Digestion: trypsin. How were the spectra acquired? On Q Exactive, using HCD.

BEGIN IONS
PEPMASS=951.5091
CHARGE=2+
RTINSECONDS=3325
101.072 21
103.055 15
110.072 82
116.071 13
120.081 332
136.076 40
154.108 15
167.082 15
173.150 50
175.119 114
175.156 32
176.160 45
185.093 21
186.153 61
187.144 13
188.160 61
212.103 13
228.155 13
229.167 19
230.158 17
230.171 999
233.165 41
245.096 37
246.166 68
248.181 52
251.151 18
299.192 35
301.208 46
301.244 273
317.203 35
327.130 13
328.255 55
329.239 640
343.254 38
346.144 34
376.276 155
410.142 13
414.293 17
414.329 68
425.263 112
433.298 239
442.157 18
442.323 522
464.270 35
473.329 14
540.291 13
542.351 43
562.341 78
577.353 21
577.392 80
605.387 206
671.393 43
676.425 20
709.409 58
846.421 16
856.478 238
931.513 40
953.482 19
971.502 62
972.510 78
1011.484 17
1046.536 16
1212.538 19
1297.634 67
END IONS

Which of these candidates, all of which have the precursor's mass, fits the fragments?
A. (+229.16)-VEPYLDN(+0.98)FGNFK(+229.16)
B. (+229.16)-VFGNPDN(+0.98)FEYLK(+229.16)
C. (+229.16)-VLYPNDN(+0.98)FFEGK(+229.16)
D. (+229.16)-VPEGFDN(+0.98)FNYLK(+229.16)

C ((+229.16)-VLYPNDN(+0.98)FFEGK(+229.16)).

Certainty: 99%
Ion assignments:
  376.276 y1+ +K(+229.16)
  433.298 y2+ +G
  562.341 y3+ +E
  709.409 y4+ +F
  856.478 y5+ +F
  971.502 y6+ +N(+0.98)
  1297.634 y9+ +PND
  329.239 b1+ +(+229.16)-V
  442.323 b2+ +L
  605.387 b3+ +Y
  931.513 b6+ +PND
  1046.536 b7+ +N(+0.98)
  301.244 a1+
  414.329 a2+
  577.392 a3+
  212.103 internal PN
  327.130 internal PND
  442.157 internal PNDN(+0.98)
  120.081 immonium F
  136.076 immonium Y
  230.171 whole tag